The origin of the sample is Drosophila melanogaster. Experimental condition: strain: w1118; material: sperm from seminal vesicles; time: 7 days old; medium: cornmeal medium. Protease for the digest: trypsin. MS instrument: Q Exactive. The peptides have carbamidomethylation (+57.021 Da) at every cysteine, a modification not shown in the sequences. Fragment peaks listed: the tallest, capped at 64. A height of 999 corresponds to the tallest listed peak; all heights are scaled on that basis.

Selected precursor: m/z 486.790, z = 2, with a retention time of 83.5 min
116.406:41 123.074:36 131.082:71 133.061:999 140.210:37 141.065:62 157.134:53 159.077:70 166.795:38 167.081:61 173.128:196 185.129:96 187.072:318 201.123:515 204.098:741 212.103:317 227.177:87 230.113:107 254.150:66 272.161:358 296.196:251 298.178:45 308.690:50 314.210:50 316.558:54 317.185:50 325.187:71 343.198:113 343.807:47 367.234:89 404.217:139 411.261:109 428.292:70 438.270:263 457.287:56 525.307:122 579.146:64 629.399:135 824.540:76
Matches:
- GTALLLSLAN	confident
Theoretical neutral mass: 971.5651 Da | Bonds covered: 7 of 9 | Measured neutral mass: 971.565 Da
Explained peaks: 133.061 (y1); 204.098 (y2); 201.123 (internal LS); 272.161 (internal SLA); 187.072 (y2-17); 212.103 (b3-18); 438.270 (b5-18); 296.196 (internal LLS-18); 173.128 (internal LS-28); 404.217 (y4); 343.198 (b4); 230.113 (b3); 185.129 (internal AL); 227.177 (internal LL); 325.187 (b4-18); 131.082 (a2); 159.077 (b2); 254.150 (internal SLA-18); 141.065 (b2-18); 157.134 (internal AL-28); 317.185 (y3); 314.210 (internal LLS)